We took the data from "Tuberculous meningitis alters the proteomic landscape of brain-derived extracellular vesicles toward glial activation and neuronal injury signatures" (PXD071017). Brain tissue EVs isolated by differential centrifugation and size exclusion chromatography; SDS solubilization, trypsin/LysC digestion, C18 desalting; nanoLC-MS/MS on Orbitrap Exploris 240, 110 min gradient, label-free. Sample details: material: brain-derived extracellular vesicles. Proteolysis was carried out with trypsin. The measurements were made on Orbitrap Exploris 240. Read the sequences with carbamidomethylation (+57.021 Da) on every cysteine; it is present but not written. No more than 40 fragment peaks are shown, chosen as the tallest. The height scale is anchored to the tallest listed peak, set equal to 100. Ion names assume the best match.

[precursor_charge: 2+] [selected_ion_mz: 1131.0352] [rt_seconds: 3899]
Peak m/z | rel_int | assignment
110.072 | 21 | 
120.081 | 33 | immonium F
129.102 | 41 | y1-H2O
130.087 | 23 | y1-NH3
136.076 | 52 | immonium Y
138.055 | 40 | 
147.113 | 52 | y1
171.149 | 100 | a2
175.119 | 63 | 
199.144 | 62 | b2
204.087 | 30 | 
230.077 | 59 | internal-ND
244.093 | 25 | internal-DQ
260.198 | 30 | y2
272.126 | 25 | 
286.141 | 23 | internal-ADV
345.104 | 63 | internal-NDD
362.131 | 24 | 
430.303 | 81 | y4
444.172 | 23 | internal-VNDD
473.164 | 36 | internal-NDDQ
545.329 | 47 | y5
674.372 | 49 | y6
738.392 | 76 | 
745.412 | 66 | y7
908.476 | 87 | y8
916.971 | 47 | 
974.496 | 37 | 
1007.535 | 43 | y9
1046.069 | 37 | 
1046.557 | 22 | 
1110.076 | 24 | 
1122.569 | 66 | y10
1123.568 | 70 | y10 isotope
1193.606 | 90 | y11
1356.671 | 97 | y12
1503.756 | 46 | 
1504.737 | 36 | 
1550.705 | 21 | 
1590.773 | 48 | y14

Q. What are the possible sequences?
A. VVNDDQSFYADVYAEDGLIK (prob. 0.99)

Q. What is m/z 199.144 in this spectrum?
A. m/z: 199.144 | Ion: b2 | Description: the first 2 residues (VV), charge 1+

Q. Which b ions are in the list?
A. b2.